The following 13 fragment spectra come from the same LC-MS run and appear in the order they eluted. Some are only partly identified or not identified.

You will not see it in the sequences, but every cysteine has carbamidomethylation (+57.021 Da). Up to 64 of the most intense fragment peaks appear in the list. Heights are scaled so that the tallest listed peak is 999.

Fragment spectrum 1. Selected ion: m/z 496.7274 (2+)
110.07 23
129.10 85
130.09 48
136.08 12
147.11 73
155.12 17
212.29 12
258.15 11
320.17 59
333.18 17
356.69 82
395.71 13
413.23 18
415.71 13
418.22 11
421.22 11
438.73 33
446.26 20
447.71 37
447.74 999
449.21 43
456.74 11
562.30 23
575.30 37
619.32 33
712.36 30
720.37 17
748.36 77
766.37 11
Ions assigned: 147.11 = y1 +K; 333.18 = y3 +GE; 446.26 = y4 +I; 575.30 = y5 +E; 712.36 = y6 +H; 356.69 = y6++; 413.23 = y7++ +L; 129.10 = y1-H2O; 130.09 = y1-NH3; 258.15 = y2-H2O; 320.17 = b3-H3PO4; 449.21 = b4-H3PO4; 562.30 = b5-H3PO4; 619.32 = b6-H3PO4; 748.36 = b7-H3PO4; 447.74 = parent-H3PO4++; 110.07 = immonium H
Ranked matches:
  S(ph)LHEIGEK	99%
Residues the ladder does not order: G6-E7

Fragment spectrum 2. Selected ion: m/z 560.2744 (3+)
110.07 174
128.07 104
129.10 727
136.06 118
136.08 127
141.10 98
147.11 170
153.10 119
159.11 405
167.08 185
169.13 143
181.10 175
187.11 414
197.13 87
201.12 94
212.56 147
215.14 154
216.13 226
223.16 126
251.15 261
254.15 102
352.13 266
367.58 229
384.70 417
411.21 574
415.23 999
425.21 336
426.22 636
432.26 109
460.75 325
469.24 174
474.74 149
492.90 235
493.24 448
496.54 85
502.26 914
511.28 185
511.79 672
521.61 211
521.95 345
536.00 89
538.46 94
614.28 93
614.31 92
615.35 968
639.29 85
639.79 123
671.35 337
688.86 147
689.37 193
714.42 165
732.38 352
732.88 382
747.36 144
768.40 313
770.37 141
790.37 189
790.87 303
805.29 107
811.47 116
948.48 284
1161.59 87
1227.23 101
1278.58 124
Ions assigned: 147.11 = y1 +K; 415.23 = y4 +PGN; 502.26 = y5 +S; 615.35 = y6 +L; 714.42 = y7 +V; 811.47 = y8 +P; 639.29 = y12++; 790.37 = y15++ +SSK; 187.11 = b2 +VS; 614.31 = b6; 129.10 = y1-H2O; 770.37 = b8-H3PO4; 159.11 = a2; 639.79 = y12++ 13C; 790.87 = y15++ 13C
Ranked matches:
  VSSKPDSS(ph)PVLSPGNK	60%
  VSSKPDS(ph)SPVLSPGNK	40%
The peaks do not settle the modification site.

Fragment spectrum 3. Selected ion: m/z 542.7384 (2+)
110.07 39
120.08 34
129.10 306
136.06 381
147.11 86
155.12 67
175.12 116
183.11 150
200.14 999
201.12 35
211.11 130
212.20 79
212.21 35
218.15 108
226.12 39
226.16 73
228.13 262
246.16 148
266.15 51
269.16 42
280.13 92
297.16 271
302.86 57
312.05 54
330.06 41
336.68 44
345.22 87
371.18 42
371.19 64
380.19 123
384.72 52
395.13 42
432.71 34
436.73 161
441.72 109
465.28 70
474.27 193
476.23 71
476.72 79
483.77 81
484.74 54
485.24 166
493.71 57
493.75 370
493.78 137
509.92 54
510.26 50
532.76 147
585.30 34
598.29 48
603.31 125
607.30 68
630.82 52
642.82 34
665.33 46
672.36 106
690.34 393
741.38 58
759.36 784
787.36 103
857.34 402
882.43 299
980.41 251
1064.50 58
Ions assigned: 175.12 = y1 +R; 246.16 = y2 +A; 345.22 = y3 +V; 474.27 = y4 +E; 603.31 = y5 +E; 690.34 = y6 +S; 857.34 = y7 +S(ph); 228.13 = b2 +NL; 395.13 = b3 +S(ph); 585.30 = y5-H2O; 759.36 = y7-H3PO4; 380.19 = y7-H3PO4++; 436.73 = y8-H3PO4++; 211.11 = b2-NH3; 297.16 = b3-H3PO4; 200.14 = a2; 493.75 = parent-H3PO4++
Ranked matches:
  NLS(ph)SEEVAR	99%
Residues the ladder does not order: N1-L2

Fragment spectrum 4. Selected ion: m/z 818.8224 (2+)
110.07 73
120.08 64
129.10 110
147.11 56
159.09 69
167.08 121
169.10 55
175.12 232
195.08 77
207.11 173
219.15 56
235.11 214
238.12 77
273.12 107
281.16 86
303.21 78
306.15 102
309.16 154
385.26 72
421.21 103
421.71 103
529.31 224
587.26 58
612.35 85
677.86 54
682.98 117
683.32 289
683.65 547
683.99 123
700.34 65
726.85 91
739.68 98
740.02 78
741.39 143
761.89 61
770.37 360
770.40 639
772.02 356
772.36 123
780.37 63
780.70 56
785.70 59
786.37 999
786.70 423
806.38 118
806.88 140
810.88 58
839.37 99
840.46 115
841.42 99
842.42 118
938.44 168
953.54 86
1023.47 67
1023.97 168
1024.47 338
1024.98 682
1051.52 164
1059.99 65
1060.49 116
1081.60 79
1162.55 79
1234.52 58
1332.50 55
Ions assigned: no ion series assigned
Ranked matches: unassigned

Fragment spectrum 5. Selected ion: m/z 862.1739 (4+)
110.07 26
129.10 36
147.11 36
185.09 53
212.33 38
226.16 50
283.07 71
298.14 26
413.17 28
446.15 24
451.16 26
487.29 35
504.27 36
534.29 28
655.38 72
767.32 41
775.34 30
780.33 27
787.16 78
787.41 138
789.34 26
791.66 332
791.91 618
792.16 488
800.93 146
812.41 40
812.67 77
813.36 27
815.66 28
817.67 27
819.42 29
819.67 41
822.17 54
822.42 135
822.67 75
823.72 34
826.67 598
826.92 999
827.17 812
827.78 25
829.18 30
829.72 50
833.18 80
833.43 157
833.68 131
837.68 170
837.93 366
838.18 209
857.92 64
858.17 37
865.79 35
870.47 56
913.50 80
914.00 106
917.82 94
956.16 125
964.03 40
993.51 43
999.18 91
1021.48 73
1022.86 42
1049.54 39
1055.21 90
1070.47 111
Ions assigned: 147.11 = y1 +K; 487.29 = y5; 655.38 = y7 +PA; 870.47 = y9 +SQ; 504.27 = y10++ +H; 800.93 = y16++; 534.29 = y16+++; 913.50 = y18++ +PK; 964.03 = y19++ +T; 283.07 = b2 +T(ph)T; 451.16 = b4 +PA; 129.10 = y1-H2O; 185.09 = b2-H3PO4; 110.07 = immonium H; 914.00 = y18++ 13C
Ranked matches:
  T(ph)TPAEN(deam)GVNHTTTLTPKPPSQALHSQPAPGSVK with an M+1 precursor	65%
  T(ph)TPAENGVN(deam)HTTTLTPKPPSQALHSQPAPGSVK with an M+1 precursor	10%
  TT(ph)PAENGVNHTTTLTPKPPSQALHSQPAPGSVK with an M+2 precursor	10%

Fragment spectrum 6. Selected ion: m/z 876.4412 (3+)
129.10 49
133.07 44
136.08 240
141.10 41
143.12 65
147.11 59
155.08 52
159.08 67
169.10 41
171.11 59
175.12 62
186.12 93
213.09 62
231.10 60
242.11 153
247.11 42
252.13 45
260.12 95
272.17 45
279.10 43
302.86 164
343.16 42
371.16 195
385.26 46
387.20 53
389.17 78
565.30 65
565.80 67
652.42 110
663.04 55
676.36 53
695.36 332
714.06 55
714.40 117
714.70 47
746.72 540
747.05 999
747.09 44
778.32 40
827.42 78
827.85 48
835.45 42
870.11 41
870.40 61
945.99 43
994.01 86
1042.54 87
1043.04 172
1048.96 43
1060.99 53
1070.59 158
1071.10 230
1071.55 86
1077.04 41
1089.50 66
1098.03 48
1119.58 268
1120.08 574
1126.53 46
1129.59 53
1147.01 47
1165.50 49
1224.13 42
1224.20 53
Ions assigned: 175.12 = y1 +R; 385.26 = y3 +PI; 652.42 = y6 +PGL; 1129.59 = y10; 565.30 = y10++; 835.45 = y16++; 994.01 = y19++ +PGY; 1042.54 = y20++ +P; 1119.58 = y22++ +PG; 159.08 = b2 +SA; 260.12 = b3 +T; 389.17 = b4 +E; 1070.59 = y22-H3PO4++; 242.11 = b3-H2O; 371.16 = b4-H2O; 870.11 = parent-H2O+++; 252.13 = int. PGP; 136.08 = immonium Y; 565.80 = y10++ 13C; 1043.04 = y20++ 13C; 1071.10 = y22-H3PO4++ 13C; 1120.08 = y22++ 13C
Ranked matches:
  SATEPGPPGYSVSPAVPGRS(ph)PGLPIR with an M+1 precursor	90%
Residues the ladder does not order: S1-A2, P5-G6, P8-Y10, S11-V16, P17-S20, P21-L23, P24-I25

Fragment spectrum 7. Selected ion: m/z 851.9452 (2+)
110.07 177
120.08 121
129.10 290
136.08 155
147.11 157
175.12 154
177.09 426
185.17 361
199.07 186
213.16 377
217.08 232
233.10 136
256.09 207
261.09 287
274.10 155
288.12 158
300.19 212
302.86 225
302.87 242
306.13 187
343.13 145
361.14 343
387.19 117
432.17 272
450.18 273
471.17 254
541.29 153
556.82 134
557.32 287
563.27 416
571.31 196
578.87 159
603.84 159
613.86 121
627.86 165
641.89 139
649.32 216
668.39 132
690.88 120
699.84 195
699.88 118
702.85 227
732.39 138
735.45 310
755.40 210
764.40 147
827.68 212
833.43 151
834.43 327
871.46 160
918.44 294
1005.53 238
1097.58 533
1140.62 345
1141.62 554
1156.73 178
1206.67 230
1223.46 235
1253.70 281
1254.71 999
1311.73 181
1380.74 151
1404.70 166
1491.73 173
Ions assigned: 177.09 = y2 +SA; 306.13 = y3 +E; 450.18 = y5 +GS; 563.27 = y6 +I; 213.16 = b2 +VL; 300.19 = b3 +S; 833.43 = b7; 1140.62 = b10 +PPL; 1253.70 = b11 +I; 288.12 = y3-H2O; 432.17 = y5-H2O; 755.40 = y8-H2O; 735.45 = b7-H3PO4; 185.17 = a2; 256.09 = int. GSE-H2O; 274.10 = int. GSE; 361.14 = int. GSES; 387.19 = int. IGSE
Ranked matches:
  VLSPLRS(ph)PPLIGSESA	75%
  VLS(ph)PLRSPPLIGSESA	10%
The peaks do not settle the modification site.

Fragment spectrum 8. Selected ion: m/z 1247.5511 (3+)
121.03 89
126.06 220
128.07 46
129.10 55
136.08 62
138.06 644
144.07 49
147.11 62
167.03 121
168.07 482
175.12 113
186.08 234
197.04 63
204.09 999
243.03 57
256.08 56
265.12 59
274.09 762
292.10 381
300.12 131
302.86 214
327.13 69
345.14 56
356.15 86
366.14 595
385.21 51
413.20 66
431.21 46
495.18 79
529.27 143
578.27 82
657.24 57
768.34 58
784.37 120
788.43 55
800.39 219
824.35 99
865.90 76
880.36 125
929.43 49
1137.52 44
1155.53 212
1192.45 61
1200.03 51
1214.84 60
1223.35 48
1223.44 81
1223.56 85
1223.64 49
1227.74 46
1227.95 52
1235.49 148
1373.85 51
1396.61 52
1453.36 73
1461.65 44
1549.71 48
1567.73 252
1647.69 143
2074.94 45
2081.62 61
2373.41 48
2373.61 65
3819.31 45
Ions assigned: 175.12 = y1 +R; 529.27 = y4 +PQE; 800.39 = y7 +PSS; 929.43 = y8 +E; 1155.53 = y10 +PE; 578.27 = y10++; 1567.73 = y14; 784.37 = y14++; 865.90 = y15++ +Y; 345.14 = b3 +ESQ; 1137.52 = y10-H2O; 1549.71 = y14-H2O; 327.13 = b3-H2O; 2074.94 = b20-H3PO4; 136.08 = immonium Y
Ranked matches:
  ESQPS(ph)PPAQEAGYSTLAQSYPSDLPEEPSSPQER with an M+1 precursor	55%

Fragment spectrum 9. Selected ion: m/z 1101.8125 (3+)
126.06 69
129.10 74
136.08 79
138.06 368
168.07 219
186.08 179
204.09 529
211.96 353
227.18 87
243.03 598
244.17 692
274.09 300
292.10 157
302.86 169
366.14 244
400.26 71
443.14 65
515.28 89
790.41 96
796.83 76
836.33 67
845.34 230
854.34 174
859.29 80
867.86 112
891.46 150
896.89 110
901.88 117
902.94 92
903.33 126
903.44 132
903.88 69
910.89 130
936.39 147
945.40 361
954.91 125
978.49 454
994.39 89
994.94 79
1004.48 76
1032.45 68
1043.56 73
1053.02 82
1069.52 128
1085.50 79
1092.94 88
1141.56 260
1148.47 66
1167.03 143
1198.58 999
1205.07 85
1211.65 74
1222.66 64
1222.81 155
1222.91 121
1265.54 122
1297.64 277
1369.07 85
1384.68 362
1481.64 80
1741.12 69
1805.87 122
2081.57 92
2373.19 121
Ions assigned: 244.17 = y2 +PK; 400.26 = y4 +GV; 515.28 = y5 +D; 790.41 = y7 +FQ; 891.46 = y8 +T; 978.49 = y9 +S; 1141.56 = y10 +Y; 1198.58 = y11 +G; 1297.64 = y12 +V; 1384.68 = y13 +S; 859.29 = b7; 1265.54 = b11; 903.33 = b15++; 129.10 = y1-H2O; 1148.47 = b10-H2O; 796.83 = b14-H3PO4++; 854.34 = b15-H3PO4++; 910.89 = b16-H3PO4++; 994.39 = b17-H2O++; 1032.45 = b19-H3PO4++; 136.08 = immonium Y
Ranked matches:
  ESETCDHPPIVS(ph)EEDISVGYSTFQDGVPK with an M+1 precursor	90%
Residues the ladder does not order: E1-H7, P8-V11, S12-D15, F23-Q24, G26-V27, P28-K29

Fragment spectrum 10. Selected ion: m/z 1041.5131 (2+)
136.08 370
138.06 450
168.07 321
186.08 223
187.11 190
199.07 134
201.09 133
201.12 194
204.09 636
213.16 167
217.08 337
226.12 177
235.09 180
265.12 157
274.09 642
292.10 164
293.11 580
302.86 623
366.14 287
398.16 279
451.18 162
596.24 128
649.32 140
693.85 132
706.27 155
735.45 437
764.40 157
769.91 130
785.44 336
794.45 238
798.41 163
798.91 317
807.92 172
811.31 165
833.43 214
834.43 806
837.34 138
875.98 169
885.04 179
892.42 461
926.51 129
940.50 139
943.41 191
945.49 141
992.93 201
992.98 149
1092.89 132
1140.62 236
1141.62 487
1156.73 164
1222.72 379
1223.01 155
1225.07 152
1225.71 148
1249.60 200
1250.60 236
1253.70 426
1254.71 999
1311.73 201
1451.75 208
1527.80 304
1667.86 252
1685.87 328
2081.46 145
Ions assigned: 235.09 = y2 +ES; 398.16 = y3 +Y; 1249.60 = y12; 213.16 = b2 +VL; 833.43 = b7; 1140.62 = b10 +PPL; 1253.70 = b11 +I; 217.08 = y2-H2O; 451.18 = y4-H2O; 811.31 = y8-H2O; 735.45 = b7-H3PO4; 798.41 = b15-H2O++; 798.91 = b15-NH3++; 1225.71 = a11; 136.08 = immonium Y; 1250.60 = y12 13C
Ranked matches:
  VLS(ph)PLRSPPLIGSESAYES	75%
  VLSPLRS(ph)PPLIGSESAYES	15%
The peaks do not settle the modification site.

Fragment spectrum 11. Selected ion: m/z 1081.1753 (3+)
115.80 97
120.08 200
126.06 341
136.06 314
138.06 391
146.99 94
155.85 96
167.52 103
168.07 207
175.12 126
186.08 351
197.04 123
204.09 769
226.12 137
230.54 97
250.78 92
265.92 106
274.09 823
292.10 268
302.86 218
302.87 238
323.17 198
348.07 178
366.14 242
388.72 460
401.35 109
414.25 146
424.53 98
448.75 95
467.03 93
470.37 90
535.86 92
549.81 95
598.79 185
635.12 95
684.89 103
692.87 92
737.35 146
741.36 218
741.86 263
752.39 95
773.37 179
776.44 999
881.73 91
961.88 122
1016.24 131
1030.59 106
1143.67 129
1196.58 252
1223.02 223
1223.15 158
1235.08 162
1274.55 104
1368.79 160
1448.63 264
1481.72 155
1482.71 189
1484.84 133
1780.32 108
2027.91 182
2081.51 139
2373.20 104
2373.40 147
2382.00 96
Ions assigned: 175.12 = y1 +R; 414.25 = y4 +PAA; 776.44 = y8; 388.72 = y8++; 1196.58 = y12; 598.79 = y12++; 1481.72 = y15 +PTS; 741.36 = y15++; 773.37 = b8; 549.81 = y12-H3PO4++; 2027.91 = b20-NH3; 120.08 = immonium F; 741.86 = y15++ 13C; 1482.71 = y15 13C
Ranked matches:
  GTTPSDLTPDDSPLQSFPTSPAAT(ph)PPPAPAAR with an M+1 precursor	45%
  GTTPSDLTPDDSPLQ(deam)SFPTSPAAT(ph)PPPAPAAR	10%
The 1 Da shift has two readings: isotope or deamidation.

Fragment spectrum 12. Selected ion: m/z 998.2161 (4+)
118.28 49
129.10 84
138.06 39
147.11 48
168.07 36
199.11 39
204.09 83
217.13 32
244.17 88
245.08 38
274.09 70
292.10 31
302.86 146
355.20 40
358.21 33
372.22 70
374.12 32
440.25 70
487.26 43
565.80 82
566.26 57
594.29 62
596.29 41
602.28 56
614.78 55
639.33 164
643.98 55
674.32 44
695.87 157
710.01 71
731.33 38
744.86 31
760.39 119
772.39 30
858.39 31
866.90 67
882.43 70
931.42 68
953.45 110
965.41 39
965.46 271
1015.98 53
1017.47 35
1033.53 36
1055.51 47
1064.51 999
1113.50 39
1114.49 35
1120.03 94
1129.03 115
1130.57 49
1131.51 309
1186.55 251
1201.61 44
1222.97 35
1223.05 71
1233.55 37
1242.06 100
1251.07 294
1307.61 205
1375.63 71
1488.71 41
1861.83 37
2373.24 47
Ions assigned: 147.11 = y1 +K; 244.17 = y2 +P; 372.22 = y3 +Q; 487.26 = y4 +D; 772.39 = y7 +GDL; 1130.57 = y10 +TEK; 1201.61 = y11 +A; 965.46 = y17++; 643.98 = y17+++; 1015.98 = y18++ +T; 1064.51 = y19++ +P; 710.01 = y19+++; 1129.03 = y20++ +E; 1186.55 = y21++ +D; 1251.07 = y22++ +E; 1307.61 = y23++ +L; 953.45 = y25+++ +PF; 1017.47 = b9; 1131.51 = b10 +N; 566.26 = b10++; 614.78 = b11++ +P; 1375.63 = b12 +F; 1488.71 = b13 +L; 744.86 = b13++; 866.90 = b15++ +ED; 1861.83 = b16 +E; 931.42 = b16++; 129.10 = y1-H2O; 355.20 = y3-NH3; 1055.51 = y19-H2O++; 1120.03 = y20-H2O++; 1242.06 = y22-H2O++; 440.25 = b4-H3PO4; 1033.53 = b10-H3PO4; 1113.50 = b10-H2O; 1114.49 = b10-NH3; 639.33 = b12-H3PO4++; 695.87 = b13-H3PO4++; 760.39 = b14-H3PO4++; 858.39 = b15-NH3++; 882.43 = b16-H3PO4++; 199.11 = int. PT; 245.08 = int. ED; 358.21 = int. PFL; 374.12 = int. EDE; 594.29 = int. PPPSTN; 602.28 = int. PFLED; 731.33 = int. PFLEDE
Ranked matches:
  KLES(ph)PPPSTNPFLEDEPTPEMEELATEKGDLDQPK with an M+1 precursor	90%
  KLESPPPS(ph)TNPFLEDEPTPEMEELATEKGDLDQPK with an M+1 precursor	5%
The peaks do not settle the modification site.
Residues the ladder does not order: K1-T9, P19-L24, T26-K28, G29-L31

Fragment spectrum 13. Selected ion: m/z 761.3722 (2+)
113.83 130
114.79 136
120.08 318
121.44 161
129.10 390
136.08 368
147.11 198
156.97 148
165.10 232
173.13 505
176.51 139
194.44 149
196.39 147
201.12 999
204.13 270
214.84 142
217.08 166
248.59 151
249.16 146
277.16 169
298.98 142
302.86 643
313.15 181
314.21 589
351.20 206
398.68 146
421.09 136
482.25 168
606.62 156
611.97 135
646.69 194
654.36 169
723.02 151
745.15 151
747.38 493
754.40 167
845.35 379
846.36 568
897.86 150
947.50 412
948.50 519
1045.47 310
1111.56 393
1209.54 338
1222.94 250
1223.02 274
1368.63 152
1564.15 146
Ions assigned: 147.11 = y1 +K; 204.13 = y2 +G; 351.20 = y3 +F; 845.35 = y8; 1045.47 = y10 +SI; 201.12 = b2 +SL; 314.21 = b3 +L; 129.10 = y1-H2O; 747.38 = y8-H3PO4; 947.50 = y10-H3PO4; 173.13 = a2; 120.08 = immonium F; 136.08 = immonium Y
Ranked matches:
  SLLYSIGNGS(ph)VFGK	99%
Residues the ladder does not order: S1-L2, S5-I6, G7-V11

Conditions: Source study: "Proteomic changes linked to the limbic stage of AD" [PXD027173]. The material is from Homo sapiens. Postmortem brain regions affected in the limbic stage of Alzheimer's disease (Braak III-IV) were compared with control brains by global proteomics, acetylation stoichiometry and phosphoproteomics. The regions are total hippocampus, CA1, entorhinal cortex and perirhinal cortex. Only 7 runs are deposited here, all from Alzheimer's disease tissue, mostly phosphoproteome runs. The sample: material: brain tissue, entorhinal cortex; clinical group: Alzheimer's disease (Braak stage III-IV); extract: Fe(III)-IMAC phosphopeptide enrichment. Enzyme: trypsin. The instrument was Q Exactive HF, and the fragmentation method was HCD.